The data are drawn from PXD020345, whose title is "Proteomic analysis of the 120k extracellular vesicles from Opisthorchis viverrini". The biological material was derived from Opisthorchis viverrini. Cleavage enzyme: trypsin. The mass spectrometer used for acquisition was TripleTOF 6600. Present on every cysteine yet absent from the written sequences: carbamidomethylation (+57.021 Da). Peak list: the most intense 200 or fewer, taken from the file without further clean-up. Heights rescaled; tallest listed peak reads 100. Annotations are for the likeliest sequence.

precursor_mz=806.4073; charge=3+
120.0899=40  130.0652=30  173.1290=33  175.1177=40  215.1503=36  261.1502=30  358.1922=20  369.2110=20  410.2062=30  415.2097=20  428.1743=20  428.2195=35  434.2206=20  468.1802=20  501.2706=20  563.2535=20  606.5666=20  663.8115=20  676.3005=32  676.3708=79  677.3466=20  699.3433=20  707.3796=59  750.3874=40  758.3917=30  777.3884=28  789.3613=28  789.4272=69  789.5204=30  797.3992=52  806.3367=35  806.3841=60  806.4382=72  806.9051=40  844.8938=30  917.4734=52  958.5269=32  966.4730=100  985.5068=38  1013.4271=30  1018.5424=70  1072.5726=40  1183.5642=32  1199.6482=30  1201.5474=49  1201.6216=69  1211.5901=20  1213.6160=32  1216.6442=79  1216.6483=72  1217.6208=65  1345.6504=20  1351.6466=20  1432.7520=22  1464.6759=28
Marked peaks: 173.1290 (a(2)), 175.1177 (y(1)), 369.2110 (b(4)-H2O), 428.2195 (internal-PTTQ), 434.2206 (y(3)), 501.2706 (y(8)-NH3²⁺), 563.2535 (y(4)), 676.3708 (y(5)), 758.3917 (b(7)), 789.4272 (y(6)), 917.4734 (y(7)), 985.5068 (b(9)), 1018.5424 (y(8)), 1072.5726 (b(10)), 1183.5642 (b(11)-H2O), 1199.6482 (y(10)-NH3), 1201.6216 (b(11)), 1216.6442 (y(10)), 1345.6504 (y(11)), 1432.7520 (y(12))
Best candidate: SLSVYHAVQSEPTTQLLECVR (99%)
Monoisotopic mass: 2416.2057 Da | Precursor mass error: -2.3 ppm | Matched intensity: 39% | Bond coverage: 11 of 20 | Observed mass: 2416.200 Da | Order taken from the database: S1-A7, V8-Q9, P12-T13, C19-V20